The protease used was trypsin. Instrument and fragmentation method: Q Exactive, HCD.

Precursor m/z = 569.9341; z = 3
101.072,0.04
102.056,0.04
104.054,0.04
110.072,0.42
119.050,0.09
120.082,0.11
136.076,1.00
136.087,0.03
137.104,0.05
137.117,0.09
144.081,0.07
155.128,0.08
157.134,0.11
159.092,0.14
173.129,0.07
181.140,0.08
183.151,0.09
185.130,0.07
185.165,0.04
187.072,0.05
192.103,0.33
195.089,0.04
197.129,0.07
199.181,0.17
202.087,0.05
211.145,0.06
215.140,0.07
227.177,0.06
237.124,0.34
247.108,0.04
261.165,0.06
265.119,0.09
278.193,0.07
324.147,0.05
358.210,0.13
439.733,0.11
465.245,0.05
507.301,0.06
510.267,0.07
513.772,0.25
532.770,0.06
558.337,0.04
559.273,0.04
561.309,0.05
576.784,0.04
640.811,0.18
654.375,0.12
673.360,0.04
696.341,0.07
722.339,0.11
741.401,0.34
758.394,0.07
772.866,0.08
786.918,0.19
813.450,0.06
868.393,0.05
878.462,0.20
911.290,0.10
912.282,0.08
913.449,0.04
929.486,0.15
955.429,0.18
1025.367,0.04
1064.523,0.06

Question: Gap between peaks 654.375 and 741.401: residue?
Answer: The residue mass of serine (S) is 87.032, which matches the gap of 87.026.

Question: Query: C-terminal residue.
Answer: Arginine (R)

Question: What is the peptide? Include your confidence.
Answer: YTYSEWHSFTQPR(+6.02)
ID confidence: 99%
Close rivals: none

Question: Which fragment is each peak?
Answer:
101.072 immonium Q
102.056 immonium E
110.072 immonium H
120.082 immonium F
136.076 immonium Y
159.092 immonium W
181.140 y1+
237.124 a2+
247.108 b2-H2O+
261.165 y2-NH3+
265.119 b2+
278.193 y2+
324.147 internal WH
439.733 y7++
507.301 y4+
532.770 y8++
640.811 y10++
654.375 y5+
722.339 y11++
741.401 y6+
772.866 y12++
878.462 y7+

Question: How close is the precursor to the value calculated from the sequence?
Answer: The deviation from the calculated m/z of 569.9334 is +1.2 ppm.

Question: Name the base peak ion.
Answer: The signal at m/z 136.076 is annotated immonium Y: the immonium ion of tyrosine.

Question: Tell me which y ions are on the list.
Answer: y1, y2, y4, y5, y6, y7, y8, y10, y11 and y12.